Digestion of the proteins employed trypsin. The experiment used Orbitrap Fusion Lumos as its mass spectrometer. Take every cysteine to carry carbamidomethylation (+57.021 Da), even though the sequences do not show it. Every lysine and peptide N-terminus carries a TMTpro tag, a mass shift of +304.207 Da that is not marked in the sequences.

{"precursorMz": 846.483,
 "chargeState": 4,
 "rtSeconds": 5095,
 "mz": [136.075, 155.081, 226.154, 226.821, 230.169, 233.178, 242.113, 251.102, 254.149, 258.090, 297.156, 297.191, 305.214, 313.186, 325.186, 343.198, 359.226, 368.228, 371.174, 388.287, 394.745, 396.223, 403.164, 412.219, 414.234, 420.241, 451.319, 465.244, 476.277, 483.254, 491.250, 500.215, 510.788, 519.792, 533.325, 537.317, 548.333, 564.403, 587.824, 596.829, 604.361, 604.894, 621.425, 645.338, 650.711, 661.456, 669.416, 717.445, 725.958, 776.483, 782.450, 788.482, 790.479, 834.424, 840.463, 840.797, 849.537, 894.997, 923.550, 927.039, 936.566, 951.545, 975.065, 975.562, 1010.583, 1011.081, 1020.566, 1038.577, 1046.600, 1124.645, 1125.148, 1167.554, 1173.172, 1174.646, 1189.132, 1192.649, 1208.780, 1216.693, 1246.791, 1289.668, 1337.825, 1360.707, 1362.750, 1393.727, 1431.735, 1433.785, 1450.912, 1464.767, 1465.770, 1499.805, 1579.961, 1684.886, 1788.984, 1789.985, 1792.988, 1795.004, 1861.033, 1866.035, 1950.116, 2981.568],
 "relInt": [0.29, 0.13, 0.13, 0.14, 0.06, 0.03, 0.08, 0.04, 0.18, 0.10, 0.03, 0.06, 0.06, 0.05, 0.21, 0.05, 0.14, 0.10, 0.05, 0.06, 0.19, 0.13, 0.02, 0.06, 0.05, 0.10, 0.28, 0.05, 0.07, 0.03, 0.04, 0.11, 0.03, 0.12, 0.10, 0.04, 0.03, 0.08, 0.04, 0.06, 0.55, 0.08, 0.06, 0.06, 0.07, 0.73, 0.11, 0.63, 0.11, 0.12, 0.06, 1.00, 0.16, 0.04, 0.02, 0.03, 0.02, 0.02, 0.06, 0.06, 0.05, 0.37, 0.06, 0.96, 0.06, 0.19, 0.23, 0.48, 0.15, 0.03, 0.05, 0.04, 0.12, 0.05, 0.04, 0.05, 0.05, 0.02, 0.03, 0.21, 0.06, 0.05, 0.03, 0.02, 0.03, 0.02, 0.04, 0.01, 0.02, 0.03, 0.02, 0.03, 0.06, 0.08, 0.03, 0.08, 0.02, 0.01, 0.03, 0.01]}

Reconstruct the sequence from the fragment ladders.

Precursor m/z 846.483 at 4+ works out to 3381.903 Da neutral mass.

y ions in order from the C-terminus, measured from water plus a proton (19.018):
y1 451.319: +432.301 = K(+304.21)
y2 564.403: +113.084 = L/I
y3 661.456: +97.053 = P
y4 776.483: +115.027 = D
y5 1208.780: +432.297 = K(+304.21)
y6 1337.825: +129.045 = E
y7 1450.912: +113.087 = L/I
y8 1579.961: +129.049 = E
y(n) 1950.116: +370.155 = a gap, not read here
Remainder from the last y ion to MH+: 1432.79 = a gap, not read here

b ions, from the N-terminus, starting at a proton (1.007):
b1 420.241: +419.234 = D with the terminal +304.21
b2 533.325: +113.084 = L/I
b3 604.361: +71.036 = A
b4 717.445: +113.084 = L/I
b5 788.482: +71.037 = A
b6 951.545: +163.063 = Y
b7 1038.577: +87.032 = S
b9 1192.649: +154.072 = maybe G + P; order not shown
b11 1362.750: +170.101 = maybe A + V, or G + L/I; order not shown
b12 1433.785: +71.035 = A

Putting the steps together: DLALAYS[154.072][170.101]A[370.155]ELEKDPLK. This is not a full sequence. Read L as L or I.

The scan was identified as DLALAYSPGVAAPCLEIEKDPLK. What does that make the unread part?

Gap 154.072 -> PG (154.074)
Gap 170.101 -> VA (170.106)
Gap 370.155 -> PC(+57.02)L (370.167)
The whole peptide comes to 3381.904 Da, against 3381.903 measured.

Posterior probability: 99%
Ion assignments: [(136.075, "imm Y"), (155.081, "internal-PG"), (242.113, "internal-SPG"), (251.102, "internal-YS"), (254.149, "internal-PGV"), (258.090, "internal-PC"), (305.214, "cleaved tag"), (325.186, "internal-PGVA"), (371.174, "internal-PCL"), (396.223, "internal-PGVAA"), (403.164, "internal-CLE"), (420.241, "b1"), (451.319, "y1"), (500.215, "internal-PCLE"), (533.325, "b2"), (548.333, "internal-KD"), (564.403, "y2"), (604.361, "b3"), (604.894, "y5²⁺"), (650.711, "y11³⁺"), (661.456, "y3"), (669.416, "y6²⁺"), (717.445, "b4"), (725.958, "y7²⁺"), (776.483, "y4"), (782.450, "y16³⁺"), (788.482, "b5"), (790.479, "y8²⁺"), (923.550, "a6"), (927.039, "y10²⁺"), (951.545, "b6"), (975.562, "y11²⁺"), (1010.583, "a7"), (1011.081, "y12²⁺"), (1020.566, "b7-H2O"), (1038.577, "b7"), (1046.600, "y13²⁺"), (1124.645, "y15²⁺"), (1125.148, "y15²⁺ iso1"), (1173.172, "y16²⁺"), (1174.646, "b9-H2O"), (1192.649, "b9"), (1208.780, "y5"), (1216.693, "y17²⁺"), (1337.825, "y6"), (1362.750, "b11"), (1433.785, "b12"), (1450.912, "y7"), (1579.961, "y8"), (1950.116, "y11")]
Probable second peptide in the scan: EASAGNFADLLAHSDGLIK, charge 3, m/z 846.47; its peaks: b6 834.424, y5 849.537, y6 936.566, b9 1167.554, b11 1393.727, b12 1464.767